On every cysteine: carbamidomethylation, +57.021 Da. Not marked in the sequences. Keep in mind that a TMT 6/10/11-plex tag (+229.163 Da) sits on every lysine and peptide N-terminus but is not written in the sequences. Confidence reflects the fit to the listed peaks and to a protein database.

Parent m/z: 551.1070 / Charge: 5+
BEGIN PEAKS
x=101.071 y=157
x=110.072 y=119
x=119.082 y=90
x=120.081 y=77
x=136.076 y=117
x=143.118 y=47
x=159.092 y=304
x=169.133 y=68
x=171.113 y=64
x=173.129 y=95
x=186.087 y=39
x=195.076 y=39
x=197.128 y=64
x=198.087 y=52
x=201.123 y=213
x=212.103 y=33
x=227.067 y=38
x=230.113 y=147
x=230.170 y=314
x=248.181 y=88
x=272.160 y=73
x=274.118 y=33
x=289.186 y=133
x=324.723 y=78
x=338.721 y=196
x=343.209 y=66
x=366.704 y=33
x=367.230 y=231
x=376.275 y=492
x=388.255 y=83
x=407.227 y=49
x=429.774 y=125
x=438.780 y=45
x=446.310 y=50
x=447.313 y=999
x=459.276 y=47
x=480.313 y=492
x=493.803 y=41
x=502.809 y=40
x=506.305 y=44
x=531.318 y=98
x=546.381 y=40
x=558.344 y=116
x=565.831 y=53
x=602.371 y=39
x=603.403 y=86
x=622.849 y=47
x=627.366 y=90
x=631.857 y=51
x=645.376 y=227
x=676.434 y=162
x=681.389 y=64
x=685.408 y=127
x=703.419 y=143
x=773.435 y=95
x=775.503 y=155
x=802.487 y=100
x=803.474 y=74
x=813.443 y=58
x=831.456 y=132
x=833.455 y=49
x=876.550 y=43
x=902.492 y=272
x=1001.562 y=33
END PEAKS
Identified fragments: y1 376.275 | y2 447.313 | y3 546.381 | y4 603.403 | y6 833.455 | b1 367.230 | b2 480.313 | b3++ 289.186 | b4 676.434 | b4++ 338.721 | b5 775.503 | b5++ 388.255 | b6 876.550 | b6++ 438.780 | b7++ 502.809 | b8++ 531.318 | b10++ 631.857 | b11++ 681.389 | b6-H2O++ 429.774 | b7-H2O++ 493.803 | b9-H2O++ 565.831 | b10-H2O++ 622.849 | VA-CO internal 143.118 | PV-CO internal 169.133 | VA internal 171.113 | VT-CO internal 173.129 | QG internal 186.087 | PV internal 197.128 | VT internal 201.123 | TQ-H2O internal 212.103 | TQ internal 230.113 | immonium Q 101.071 | immonium H 110.072 | whole tag 230.170
Possible peptides:
#1 HIPVVTQGSNVQSLTQDDGVAK, 99%
Elemental formula: C113[13C]8H201N31[15N]2O39; Calculated mass: 2750.4969 Da; Matched intensity: 65%; Protein match: Complement C3 (C3, Q2UVX4); Organism: Bos taurus; Observed mass: 2750.499 Da; Residues whose order the peaks leave open: S9-N10, Q12-Q16

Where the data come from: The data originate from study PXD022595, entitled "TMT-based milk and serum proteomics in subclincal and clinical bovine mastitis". Source organism: Bos taurus. Sample details: material: serum. Protease: trypsin. Mass spectrometer: Q Exactive.